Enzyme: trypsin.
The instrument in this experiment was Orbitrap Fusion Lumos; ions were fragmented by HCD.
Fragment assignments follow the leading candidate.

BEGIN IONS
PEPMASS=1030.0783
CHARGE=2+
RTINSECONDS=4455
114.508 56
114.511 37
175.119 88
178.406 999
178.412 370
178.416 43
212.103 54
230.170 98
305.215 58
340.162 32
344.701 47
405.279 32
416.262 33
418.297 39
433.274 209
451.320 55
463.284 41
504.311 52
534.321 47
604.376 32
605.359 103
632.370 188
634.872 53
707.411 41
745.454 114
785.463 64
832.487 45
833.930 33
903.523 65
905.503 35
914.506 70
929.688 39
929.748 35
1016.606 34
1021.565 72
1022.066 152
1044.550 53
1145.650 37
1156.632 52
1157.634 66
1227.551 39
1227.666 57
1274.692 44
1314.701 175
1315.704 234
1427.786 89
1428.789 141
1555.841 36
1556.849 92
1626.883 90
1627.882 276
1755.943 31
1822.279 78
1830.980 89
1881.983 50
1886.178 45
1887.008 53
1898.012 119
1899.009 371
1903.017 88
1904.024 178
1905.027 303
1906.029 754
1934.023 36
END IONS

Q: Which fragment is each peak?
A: 175.119 [y1 +R], 416.262 [y3 +QI], 785.463 [y6 +QLQ], 914.506 [y7 +E], 1156.632 [y9 +LE], 1227.666 [y10 +A], 1314.701 [y11 +S], 1427.786 [y12 +I], 1555.841 [y13 +Q], 1626.883 [y14 +A], 433.274 [b1 +(+304.21)-Q], 504.311 [b2 +A], 632.370 [b3 +Q], 745.454 [b4 +I], 832.487 [b5 +S], 903.523 [b6 +A], 1016.606 [b7 +L], 1145.650 [b8 +E], 1274.692 [b9 +E], 405.279 [a1], 604.376 [a3], 1021.565 [p-NH3 2+], 305.215 [whole tag], 1022.066 [p-NH3 2+ iso1], 1157.634 [y9 iso1], 1315.704 [y11 iso1], 1428.789 [y12 iso1]

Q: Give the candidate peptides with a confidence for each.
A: (+304.21)-QAQISALEEQLQQIR, 0.99

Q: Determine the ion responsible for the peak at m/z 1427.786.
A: The signal at m/z 1427.786 is annotated y12: the last 12 residues (ISALEEQLQQIR), charge 1+.

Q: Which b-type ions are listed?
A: b1, b2, b3, b4, b5, b6, b7, b8 and b9.

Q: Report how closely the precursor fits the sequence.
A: The computed m/z is 1030.0770; the error is therefore +1.3 ppm.

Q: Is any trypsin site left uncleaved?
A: No missed cleavages.